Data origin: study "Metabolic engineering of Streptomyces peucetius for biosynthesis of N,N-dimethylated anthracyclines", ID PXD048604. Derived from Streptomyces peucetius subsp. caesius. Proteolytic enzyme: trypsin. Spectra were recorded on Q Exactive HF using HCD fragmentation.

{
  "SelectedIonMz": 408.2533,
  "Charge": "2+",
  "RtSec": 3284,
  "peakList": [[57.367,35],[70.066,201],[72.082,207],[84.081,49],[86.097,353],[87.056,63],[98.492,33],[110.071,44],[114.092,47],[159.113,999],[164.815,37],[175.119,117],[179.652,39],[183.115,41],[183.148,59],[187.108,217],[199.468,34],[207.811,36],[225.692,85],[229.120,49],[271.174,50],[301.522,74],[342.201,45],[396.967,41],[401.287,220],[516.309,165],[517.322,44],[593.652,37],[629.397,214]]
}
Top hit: SVLDLLR (prob. 0.90)
Modifications: none
Calculated mass: 814.4913 Da
Intensity explained: 72%
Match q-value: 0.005
Stretches of unproven order: S1-V2
Peak labels: 175.12: y1 +R, 401.29: y3 +LL, 516.31: y4 +D, 629.40: y5 +L, 187.11: b2 +SV, 271.17: y2-NH3, 159.11: a2, 229.12: int(LD), 342.20: int(LDL), 72.08: immonium V, 86.10: immonium L/I